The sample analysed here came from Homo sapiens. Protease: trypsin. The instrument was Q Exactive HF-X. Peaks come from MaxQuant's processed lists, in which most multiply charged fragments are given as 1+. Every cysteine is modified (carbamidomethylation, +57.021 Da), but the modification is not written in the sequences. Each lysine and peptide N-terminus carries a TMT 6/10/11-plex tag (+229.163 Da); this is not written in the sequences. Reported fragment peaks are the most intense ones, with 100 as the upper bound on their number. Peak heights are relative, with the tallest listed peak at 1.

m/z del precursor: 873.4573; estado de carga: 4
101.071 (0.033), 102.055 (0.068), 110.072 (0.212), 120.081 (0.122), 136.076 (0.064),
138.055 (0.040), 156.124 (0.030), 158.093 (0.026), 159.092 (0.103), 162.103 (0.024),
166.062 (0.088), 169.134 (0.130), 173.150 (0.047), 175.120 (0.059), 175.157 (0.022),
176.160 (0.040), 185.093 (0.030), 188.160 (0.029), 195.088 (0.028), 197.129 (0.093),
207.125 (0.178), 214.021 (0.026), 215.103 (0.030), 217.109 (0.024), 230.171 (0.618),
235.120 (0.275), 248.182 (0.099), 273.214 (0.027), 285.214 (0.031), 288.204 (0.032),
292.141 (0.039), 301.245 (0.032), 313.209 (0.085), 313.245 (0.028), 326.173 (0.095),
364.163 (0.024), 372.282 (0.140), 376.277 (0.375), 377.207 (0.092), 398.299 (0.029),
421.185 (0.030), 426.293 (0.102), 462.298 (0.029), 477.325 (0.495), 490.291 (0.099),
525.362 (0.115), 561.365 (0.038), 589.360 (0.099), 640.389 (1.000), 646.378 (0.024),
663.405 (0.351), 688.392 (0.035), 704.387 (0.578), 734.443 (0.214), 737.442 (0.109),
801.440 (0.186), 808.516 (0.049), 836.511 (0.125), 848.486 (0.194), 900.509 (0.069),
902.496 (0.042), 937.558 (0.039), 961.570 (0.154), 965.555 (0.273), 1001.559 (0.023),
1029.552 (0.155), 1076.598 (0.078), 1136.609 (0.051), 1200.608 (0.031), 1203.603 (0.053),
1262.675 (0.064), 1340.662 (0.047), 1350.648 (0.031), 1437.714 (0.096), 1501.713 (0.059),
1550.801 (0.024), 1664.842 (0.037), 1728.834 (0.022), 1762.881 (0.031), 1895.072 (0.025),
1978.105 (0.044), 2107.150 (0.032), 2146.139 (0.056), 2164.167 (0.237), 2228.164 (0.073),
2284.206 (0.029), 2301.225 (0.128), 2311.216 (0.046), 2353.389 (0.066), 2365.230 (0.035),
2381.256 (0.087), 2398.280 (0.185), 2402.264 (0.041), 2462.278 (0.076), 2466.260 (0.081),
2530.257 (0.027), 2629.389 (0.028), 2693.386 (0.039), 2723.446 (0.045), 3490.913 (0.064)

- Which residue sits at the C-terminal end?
  K = lysine.

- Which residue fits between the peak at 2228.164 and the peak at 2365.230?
  Observed difference: 137.066. Matching residue: histidine (H). Residue mass: 137.059.

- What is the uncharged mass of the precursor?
  The calculation (m/z − 1.00728) × 4 returns 3489.800 Da.

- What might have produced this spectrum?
  M(+15.99)IVDPVEPHGEM(+15.99)KFQWDLNAWTK, probability 99%

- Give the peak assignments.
  * 101.071 = imm Q
* 102.055 = imm E
* 110.072 = imm H
* 120.081 = imm F
* 159.092 = imm W
* 230.171 = tag ion
* 292.141 = internal-PHG
* 326.173 = internal-PVE
* 364.163 = internal-EPH
* 376.277 = y(1)
* 377.207 = b(1)
* 421.185 = internal-EPHG
* 426.293 = b(2)-CH4SO
* 462.298 = a(2)
* 477.325 = y(2)
* 490.291 = b(2)
* 525.362 = b(3)-CH4SO
* 561.365 = a(3)
* 589.360 = b(3)
* 640.389 = b(4)-CH4SO
* 646.378 = y(3)-NH3
* 663.405 = y(3)
* 704.387 = b(4)
* 734.443 = y(4)
* 737.442 = b(5)-CH4SO
* 801.440 = b(5)
* 836.511 = b(6)-CH4SO
* 848.486 = y(5)
* 900.509 = b(6)
* 961.570 = y(6)
* 965.555 = b(7)-CH4SO
* 1001.559 = a(7)
* 1029.552 = b(7)
* 1076.598 = y(7)
* 1262.675 = y(8)
* 1895.072 = y(11)
* 1978.105 = y(12)-CH4SO
* 2107.150 = y(13)-CH4SO
* 2164.167 = y(14)-CH4SO
* 2228.164 = y(14)
* 2301.225 = y(15)-CH4SO
* 2365.230 = y(15)
* 2398.280 = y(16)-CH4SO
* 2462.278 = y(16)
* 2466.260 = b(17)-CH4SO
* 2530.257 = b(17)
* 2693.386 = b(19)-CH4SO
* 2723.446 = y(19)-CH4SO

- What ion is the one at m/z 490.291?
  That peak, m/z 490.291, is b(2): the first 2 residues (MI), charge 1+.